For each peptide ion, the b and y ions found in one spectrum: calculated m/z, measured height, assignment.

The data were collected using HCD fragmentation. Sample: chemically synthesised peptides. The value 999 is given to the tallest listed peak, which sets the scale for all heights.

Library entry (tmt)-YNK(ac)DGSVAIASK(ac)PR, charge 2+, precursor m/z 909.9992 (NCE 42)
175.119 470 y(1)
272.172 999 y(2)
393.234 839 b(1)
442.277 260 y(3)
507.276 480 b(2)
529.309 220 y(4)
553.788 10 b(8)++
600.346 250 y(5)
677.382 210 b(3)
713.430 130 y(6)
784.468 200 y(7)
792.409 579 b(4)
849.430 190 b(5)
883.536 70 y(8)
936.462 430 b(6)
970.568 70 y(9)
1027.589 929 y(10)
1035.531 250 b(7)
1106.568 390 b(8)
1142.616 160 y(11)
1219.652 90 b(9)
1290.689 40 b(10)
1312.722 60 y(12)
1426.765 80 y(13)

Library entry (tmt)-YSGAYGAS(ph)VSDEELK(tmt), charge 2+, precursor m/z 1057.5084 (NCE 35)
376.276 999 y(1)
393.234 320 b(1)
480.266 230 b(2)
489.360 320 y(2)
537.287 200 b(3)
608.324 430 b(4)
618.402 210 y(3)
747.445 410 y(4)
771.387 240 b(5)
828.409 260 b(6)
862.472 120 y(5)
899.446 180 b(7)
949.504 190 y(6)

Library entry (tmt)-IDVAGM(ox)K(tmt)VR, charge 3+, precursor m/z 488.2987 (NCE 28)
175.119 441 y(1)
274.187 58 y(2)
316.226 139 y(3)++
343.254 128 b(1)
389.744 12 y(4)++
418.255 12 y(5)++
453.773 23 y(6)++
458.281 999 b(2)
503.307 267 y(7)++
557.350 430 b(3)
560.821 70 y(8)++
595.354 128 b(7)++
628.387 139 b(4)
644.889 139 b(8)++
685.408 232 b(5)

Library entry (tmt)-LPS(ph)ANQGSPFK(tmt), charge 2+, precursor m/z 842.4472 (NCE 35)
343.254 999 b(1)
376.276 330 y(1)
440.307 30 b(2)
523.344 40 y(2)
620.397 619 y(3)
707.429 110 y(4)
764.450 170 y(5)
892.509 50 y(6)
1006.552 40 y(7)
1077.589 30 y(8)

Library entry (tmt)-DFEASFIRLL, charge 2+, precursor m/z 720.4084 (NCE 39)
132.102 30 y(1)
245.186 130 y(2)
345.197 869 b(1)
401.287 160 y(3)
492.266 270 b(2)
514.371 60 y(4)
598.319 719 b(8)++
621.308 529 b(3)
654.861 60 b(9)++
661.440 70 y(5)
692.345 519 b(4)
748.472 100 y(6)
779.377 999 b(5)
819.509 470 y(7)
926.446 699 b(6)
948.551 180 y(8)
1039.530 190 b(7)
1095.620 819 y(9)